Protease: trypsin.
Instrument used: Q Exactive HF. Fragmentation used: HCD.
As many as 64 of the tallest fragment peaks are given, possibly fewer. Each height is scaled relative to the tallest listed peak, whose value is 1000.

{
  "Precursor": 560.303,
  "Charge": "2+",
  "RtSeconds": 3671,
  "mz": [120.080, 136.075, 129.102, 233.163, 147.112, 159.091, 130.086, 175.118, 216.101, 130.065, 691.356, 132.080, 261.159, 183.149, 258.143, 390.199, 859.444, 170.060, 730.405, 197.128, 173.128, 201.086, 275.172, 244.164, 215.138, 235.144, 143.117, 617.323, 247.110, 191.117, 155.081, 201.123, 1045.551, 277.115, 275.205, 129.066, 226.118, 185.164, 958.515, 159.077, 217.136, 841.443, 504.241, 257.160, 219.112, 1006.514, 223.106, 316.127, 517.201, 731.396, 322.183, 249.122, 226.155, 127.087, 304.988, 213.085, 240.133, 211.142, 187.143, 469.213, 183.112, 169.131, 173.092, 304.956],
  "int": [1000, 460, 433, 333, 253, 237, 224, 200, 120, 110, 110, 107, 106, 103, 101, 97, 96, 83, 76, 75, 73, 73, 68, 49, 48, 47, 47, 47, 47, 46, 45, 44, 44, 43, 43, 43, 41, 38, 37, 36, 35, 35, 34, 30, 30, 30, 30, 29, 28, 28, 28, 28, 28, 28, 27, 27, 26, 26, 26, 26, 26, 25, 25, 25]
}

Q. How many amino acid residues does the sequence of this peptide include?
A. Residues: 9.

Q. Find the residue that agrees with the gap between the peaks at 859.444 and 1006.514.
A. Difference 147.070, in line with phenylalanine (F) (residue mass 147.068).

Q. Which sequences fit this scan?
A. LFEILNDQK (99%)

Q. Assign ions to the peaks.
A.
120.080  immonium F
129.102  y1-H2O
130.086  y1-NH3
147.112  y1
233.163  a2
249.122  FE-CO internal
257.160  y2-H2O
258.143  y2-NH3
261.159  b2
275.172  y2
277.115  FE internal
390.199  b3
504.241  y4
617.323  y5
730.405  b6
841.443  y7-H2O
859.444  y7
1006.514  y8

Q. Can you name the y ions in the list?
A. y1, y2, y4, y5, y7 and y8.